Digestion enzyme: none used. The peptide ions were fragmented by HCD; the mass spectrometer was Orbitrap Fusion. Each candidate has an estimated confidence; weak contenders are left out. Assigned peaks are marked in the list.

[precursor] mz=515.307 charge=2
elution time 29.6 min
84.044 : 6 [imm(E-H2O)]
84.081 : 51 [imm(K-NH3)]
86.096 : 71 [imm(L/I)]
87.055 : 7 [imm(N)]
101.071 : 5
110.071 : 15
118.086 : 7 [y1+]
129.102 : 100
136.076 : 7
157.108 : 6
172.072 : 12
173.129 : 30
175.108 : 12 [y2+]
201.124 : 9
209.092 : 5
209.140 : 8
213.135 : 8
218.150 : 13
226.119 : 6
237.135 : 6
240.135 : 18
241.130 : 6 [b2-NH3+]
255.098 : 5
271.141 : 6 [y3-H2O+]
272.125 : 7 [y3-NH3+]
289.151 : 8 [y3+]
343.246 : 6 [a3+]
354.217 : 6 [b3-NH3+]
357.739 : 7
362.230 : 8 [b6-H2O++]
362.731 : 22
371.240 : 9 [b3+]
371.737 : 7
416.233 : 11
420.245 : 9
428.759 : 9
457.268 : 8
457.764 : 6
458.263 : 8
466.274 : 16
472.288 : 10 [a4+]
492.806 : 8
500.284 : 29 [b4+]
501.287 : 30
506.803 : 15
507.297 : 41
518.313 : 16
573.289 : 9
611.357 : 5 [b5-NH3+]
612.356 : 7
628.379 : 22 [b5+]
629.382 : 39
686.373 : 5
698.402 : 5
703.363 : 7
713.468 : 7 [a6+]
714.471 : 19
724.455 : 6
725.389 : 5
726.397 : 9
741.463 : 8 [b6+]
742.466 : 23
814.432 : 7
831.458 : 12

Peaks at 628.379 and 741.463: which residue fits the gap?
Subtraction gives 113.084, which matches the residue mass of leucine or isoleucine (L/I) (113.084).

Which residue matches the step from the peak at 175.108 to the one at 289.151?
The match is asparagine (N): gap 114.043, residue mass 114.043.

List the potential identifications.
RTIEKINGV [0.99]
Apparently also in the isolation window: SLKEDIQKA, 2+, precursor 516.29. Ions: 201.124 b2+ | 218.150 y2+ | 458.263 b4+ | 573.289 b5+ | 686.373 b6+ | 703.363 y6+ | 814.432 b7+ | 831.458 y7+